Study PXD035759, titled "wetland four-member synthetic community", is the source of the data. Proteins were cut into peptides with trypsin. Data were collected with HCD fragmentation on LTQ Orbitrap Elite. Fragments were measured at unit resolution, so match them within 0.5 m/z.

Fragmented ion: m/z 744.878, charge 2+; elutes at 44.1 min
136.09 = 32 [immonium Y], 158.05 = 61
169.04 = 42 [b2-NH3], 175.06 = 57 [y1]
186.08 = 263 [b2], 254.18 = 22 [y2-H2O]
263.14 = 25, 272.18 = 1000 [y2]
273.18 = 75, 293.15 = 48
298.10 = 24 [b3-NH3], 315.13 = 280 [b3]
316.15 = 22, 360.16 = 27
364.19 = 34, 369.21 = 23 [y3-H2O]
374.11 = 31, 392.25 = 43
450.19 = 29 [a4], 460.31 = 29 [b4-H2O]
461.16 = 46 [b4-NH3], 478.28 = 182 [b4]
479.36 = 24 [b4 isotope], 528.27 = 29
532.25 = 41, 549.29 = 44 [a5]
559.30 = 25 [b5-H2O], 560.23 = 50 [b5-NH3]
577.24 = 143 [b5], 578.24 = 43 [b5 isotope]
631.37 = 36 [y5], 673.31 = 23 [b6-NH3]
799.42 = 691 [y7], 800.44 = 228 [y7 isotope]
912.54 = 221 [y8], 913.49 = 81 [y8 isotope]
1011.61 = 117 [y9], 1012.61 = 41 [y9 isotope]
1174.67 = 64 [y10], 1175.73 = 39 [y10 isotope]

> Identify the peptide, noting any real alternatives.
{"NAEYVIPAPFDPR": "99%"}

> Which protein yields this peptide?
Malic protein NAD-binding (Ccel_0138, B8I4H2, Ruminiclostridium cellulolyticum), residues 358 to 370.

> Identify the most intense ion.
For m/z 272.18, the assignment is y2: the last 2 residues (PR), charge 1+.

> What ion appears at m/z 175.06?
mz=175.06; ion=y1; description=the last residue (R), charge 1+

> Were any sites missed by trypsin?
There are none.